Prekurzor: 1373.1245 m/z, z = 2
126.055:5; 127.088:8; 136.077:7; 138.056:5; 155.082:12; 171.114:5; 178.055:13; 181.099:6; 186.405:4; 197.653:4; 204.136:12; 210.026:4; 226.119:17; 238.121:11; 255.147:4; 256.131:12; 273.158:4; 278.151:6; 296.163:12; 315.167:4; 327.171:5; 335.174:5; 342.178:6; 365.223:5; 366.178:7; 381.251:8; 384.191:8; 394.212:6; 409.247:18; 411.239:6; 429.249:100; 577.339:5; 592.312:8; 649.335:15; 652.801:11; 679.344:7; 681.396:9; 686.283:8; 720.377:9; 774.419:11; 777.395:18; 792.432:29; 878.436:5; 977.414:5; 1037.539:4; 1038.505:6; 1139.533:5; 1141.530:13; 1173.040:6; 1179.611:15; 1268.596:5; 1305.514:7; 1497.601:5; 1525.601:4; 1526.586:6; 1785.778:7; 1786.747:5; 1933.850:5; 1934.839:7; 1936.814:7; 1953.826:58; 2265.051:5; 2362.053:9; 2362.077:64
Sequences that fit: {"GPTQPPTLPAGSGSNDETC[+57.0215]TGAGYPQGK": "high"}
Precursor mass error: -0.1 ppm | Bond coverage: 15 of 27 | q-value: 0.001 | From protein: Eukaryotic peptide chain release factor GTP-binding subunit ERF3B (GSPT2, Q8IYD1) | Observed mass: 2744.234 Da | Order not shown by the fragments: G1-P2, P6-T7, P9-A10, G11-E17, T18-C19, P25-Q26, G27-K28
Matched peaks: y2 (204.136); y4 (429.249); y5 (592.312); y6 (649.335); y7 (720.377); y8 (777.395); y9 (878.436); y11 (1139.533); y18 (1785.778); y20 (1953.826); y20^2 (977.414); y23 (2265.051); y24 (2362.053); b2 (155.082); b3 (256.131); b4 (384.191); b7 (679.344); b8 (792.432); y3-17 (315.167); y4-18 (411.239); y20-17 (1936.814); y24-17^2 (1173.040); b3-18 (238.121); b4-18 (366.178); b8-18 (774.419); a2 (127.088); int QP (226.119); int PPT-18 (278.151); int PPT (296.163); int PTQ (327.171); int PPTL (409.247); int PPTLPA (577.339); immonium Y (136.077)

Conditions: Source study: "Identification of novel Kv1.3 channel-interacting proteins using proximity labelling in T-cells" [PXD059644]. Species: Homo sapiens. Protease for the digest: trypsin. The experiment used Q Exactive as its mass spectrometer. Note that fragments of known charge are reported as if singly charged.